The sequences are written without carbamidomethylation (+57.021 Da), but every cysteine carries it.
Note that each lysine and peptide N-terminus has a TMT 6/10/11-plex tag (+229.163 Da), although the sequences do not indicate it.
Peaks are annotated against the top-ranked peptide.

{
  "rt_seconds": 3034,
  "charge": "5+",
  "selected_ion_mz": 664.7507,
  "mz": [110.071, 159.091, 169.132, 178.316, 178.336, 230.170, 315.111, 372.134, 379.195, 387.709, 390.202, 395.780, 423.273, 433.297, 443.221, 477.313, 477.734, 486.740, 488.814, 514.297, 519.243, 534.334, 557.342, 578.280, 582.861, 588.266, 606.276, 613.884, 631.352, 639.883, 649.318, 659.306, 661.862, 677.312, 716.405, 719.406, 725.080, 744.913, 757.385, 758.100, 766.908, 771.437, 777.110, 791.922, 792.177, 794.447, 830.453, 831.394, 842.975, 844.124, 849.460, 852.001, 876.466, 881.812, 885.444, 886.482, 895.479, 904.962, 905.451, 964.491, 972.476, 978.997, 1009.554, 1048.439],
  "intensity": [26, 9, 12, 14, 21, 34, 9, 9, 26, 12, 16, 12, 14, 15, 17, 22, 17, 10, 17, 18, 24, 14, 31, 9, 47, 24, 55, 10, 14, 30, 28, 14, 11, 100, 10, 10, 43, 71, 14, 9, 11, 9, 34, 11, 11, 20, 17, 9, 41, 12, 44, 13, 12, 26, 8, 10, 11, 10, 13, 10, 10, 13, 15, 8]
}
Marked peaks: b4 at 677.312 | b3 at 606.276 | y6^2 at 582.861 | y18^3 at 849.460 | y14^3 at 725.080 | intact tag at 230.170 | y16^3 at 777.110 | y7^2 at 639.883 | a4 at 649.318 | y19^3 at 881.812 | b2 at 519.243 | b3-18 at 588.266 | y4^2 at 477.313 | y17^3 at 830.453 | b1 at 390.202 | y2 at 433.297 | y5^2 at 534.334 | b4-18 at 659.306 | y11^2 at 852.001 | y3^2 at 395.780 | y15^3 at 758.100 | int PGC at 315.111 | int PGCG at 372.134 | b6 at 831.394 | a3 at 578.280 | immonium W at 159.091 | b8 at 1048.439
Top candidate: CESAPGCGVWQRPVIDNPNYKGK (99%)
Error: -1.2 ppm; Backbone bonds with an ion: 16 of 22; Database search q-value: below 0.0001; Source protein: Calnexin (CANX, P27824); Residues: 360-382; Protein's organism: Homo sapiens

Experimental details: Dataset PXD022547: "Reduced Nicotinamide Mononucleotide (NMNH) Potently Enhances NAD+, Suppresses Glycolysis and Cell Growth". Species of origin: Homo sapiens. Sample conditions: material: cultured cells. Peptides were produced with trypsin as the protease. Instrument = Orbitrap Fusion Lumos; fragmentation = HCD.